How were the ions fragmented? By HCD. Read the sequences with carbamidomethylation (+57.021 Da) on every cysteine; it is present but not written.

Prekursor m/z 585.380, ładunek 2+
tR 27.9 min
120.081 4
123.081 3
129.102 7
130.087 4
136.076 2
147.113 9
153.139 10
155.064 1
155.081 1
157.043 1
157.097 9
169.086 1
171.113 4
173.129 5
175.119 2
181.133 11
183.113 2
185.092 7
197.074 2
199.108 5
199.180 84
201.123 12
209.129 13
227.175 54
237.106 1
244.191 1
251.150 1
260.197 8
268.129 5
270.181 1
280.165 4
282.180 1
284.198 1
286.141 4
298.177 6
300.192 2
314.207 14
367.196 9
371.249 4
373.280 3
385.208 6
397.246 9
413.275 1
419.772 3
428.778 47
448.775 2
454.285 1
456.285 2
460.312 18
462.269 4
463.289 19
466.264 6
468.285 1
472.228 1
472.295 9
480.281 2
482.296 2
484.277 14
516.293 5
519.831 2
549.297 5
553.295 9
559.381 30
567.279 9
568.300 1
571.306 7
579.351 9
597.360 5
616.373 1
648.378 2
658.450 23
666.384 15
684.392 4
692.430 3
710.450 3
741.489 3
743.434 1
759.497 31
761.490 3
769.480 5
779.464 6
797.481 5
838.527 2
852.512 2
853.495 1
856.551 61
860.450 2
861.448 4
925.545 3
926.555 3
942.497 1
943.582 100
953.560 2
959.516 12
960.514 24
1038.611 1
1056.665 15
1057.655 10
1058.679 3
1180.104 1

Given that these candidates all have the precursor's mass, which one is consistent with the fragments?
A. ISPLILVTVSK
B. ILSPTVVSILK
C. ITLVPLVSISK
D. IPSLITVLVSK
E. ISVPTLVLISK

Answer B: ILSPTVVSILK. How many b and y ions match? 5 for A, 16 for B, 2 for C, 4 for D and 8 for E.

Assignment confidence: 0.99
What each peak is: 129.102 = y1-H2O+; 130.087 = y1-NH3+; 147.113 = y1+; 157.097 = int. SP-CO; 171.113 = int. PT-CO; 173.129 = int. LS-CO; 183.113 = int. LS-H2O; 185.092 = int. SP; 199.108 = int. PT; 199.180 = a2+; 201.123 = int. LS; 227.175 = b2+; 260.197 = y2+; 268.129 = int. SPT-H2O; 280.165 = int. LSP-H2O; 282.180 = int. TVV-H2O; 286.141 = int. SPT; 298.177 = int. LSP; 300.192 = int. TVV; 314.207 = b3+; 371.249 = y7-H2O++; 373.280 = y3+; 385.208 = int. SPTV; 397.246 = int. PTVV; 413.275 = int. VSIL; 419.772 = y8-H2O++; 428.778 = y8++; 460.312 = y4+; 463.289 = y9-H2O++; 472.295 = y9++; 484.277 = int. PTVVS; 519.831 = y10-H2O++; 559.381 = y5+; 597.360 = int. PTVVSI; 658.450 = y6+; 692.430 = b7-H2O+; 710.450 = b7+; 741.489 = y7-H2O+; 759.497 = y7+; 769.480 = a8+; 779.464 = b8-H2O+; 797.481 = b8+; 856.551 = y8+; 926.555 = y9-NH3+; 943.582 = y9+; 1056.665 = y10+